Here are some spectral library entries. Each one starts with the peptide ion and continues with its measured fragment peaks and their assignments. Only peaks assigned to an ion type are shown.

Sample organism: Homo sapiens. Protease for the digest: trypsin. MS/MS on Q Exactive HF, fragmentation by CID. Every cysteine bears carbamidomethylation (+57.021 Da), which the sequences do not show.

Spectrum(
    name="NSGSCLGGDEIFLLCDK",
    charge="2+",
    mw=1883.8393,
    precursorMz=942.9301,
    mz=[1683.773,1626.753,1540.719,1539.720,1379.688,1266.605,1209.583,1152.562,1037.535,1019.523,908.492,795.407,648.339,619.250,602.224,591.255,535.255,506.168,489.141,488.156,422.170,405.144,404.160,390.202,389.149,374.244,372.192,359.120,346.136,343.162,331.144,329.110,328.125,305.091,287.081,276.065,274.122,262.140,261.160,259.104,248.070,246.127,244.130,242.077,241.093,232.093,214.083,202.082,185.056,174.088,147.113,145.061,133.043,130.087],
    abundance=[2.2,4.4,7.7,6.8,29.8,100.0,28.2,9.8,14.6,4.2,15.7,54.3,49.0,2.6,4.8,2.5,66.1,2.1,5.1,7.6,82.5,4.3,4.3,3.4,5.8,7.0,3.5,4.4,14.3,3.2,2.1,3.4,11.8,8.5,10.5,5.5,6.0,22.0,7.7,13.3,8.1,12.9,3.0,7.2,5.9,3.2,4.9,38.0,6.1,10.9,7.1,2.1,12.4,3.7],
    ann=["y15","y14","y13 M+1","y13","y12","y11","y10","y9","y8","y8-H2O","y7","y6","y5","b6","b6-NH3","a6","y4","b5","b5-NH3","b5-H2O","y3","y3-NH3","y3-H2O","internal EIF","internal LCD","internal IFL","internal EIF-H2O","internal GGDE","b4","internal LGGD","internal CLG","b4-NH3","b4-H2O","internal GSC","internal GSC-H2O","internal CD","internal CL","y2","internal IF","b3","internal SC","internal CL-CO","y2-H2O","b3-NH3","b3-H2O","internal SGS","internal SGS-H2O","b2","b2-NH3","a2","y1","internal SG","imm C(cam)","y1-NH3"]
)
How sure: 0.99

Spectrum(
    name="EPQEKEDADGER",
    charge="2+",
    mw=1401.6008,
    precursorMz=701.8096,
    mz=[1176.509,1048.455,919.414,838.359,791.316,773.305,692.803,662.275,547.246,476.209,466.192,361.183,337.151,258.108,209.092,175.119,101.072],
    abundance=[6.6,25.0,40.8,5.6,62.7,15.5,27.2,45.5,37.5,4.3,9.7,100.0,69.8,7.2,8.4,25.1,15.5],
    ann=["y10","y9","y8","b7-H2O","y7","y7-H2O","prec-H2O++","y6","y5","y4","b4-H2O","y3","b3-H2O","internal QE","b2-H2O","y1","imm Q"]
)
How sure: 0.99

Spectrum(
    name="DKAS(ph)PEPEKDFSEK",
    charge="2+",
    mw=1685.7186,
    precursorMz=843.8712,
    mz=[1345.626,1274.596,1205.569,1187.555,1108.518,1079.500,979.474,961.463,836.381,794.878,753.376,737.366,721.826,673.317,625.282,617.293,610.283,510.260,470.225,384.188,363.187,315.167,297.156,276.156,244.129,226.119,147.113,130.087,129.103],
    abundance=[17.1,11.4,84.3,11.2,12.0,11.7,90.5,15.9,15.1,100.0,10.6,9.3,12.2,14.1,15.6,9.3,31.8,51.3,8.3,62.3,12.2,9.3,43.0,8.6,9.5,28.1,14.9,7.3,58.5],
    ann=["y12-H3PO4","y11-H3PO4","y10","y10-H2O","y9","b10-H3PO4","y8","y8-H2O","b8-H3PO4","prec-H3PO4++","y6","y13-H3PO4++","b13-H3PO4++","y12-H3PO4++","y5","internal PEKDF","b6-H3PO4","y4","internal PEKD","b4-H3PO4","y3","b3","b3-H2O","y2","b2","b2-H2O","y1","y1-NH3","y1-H2O"]
)
How sure: 0.99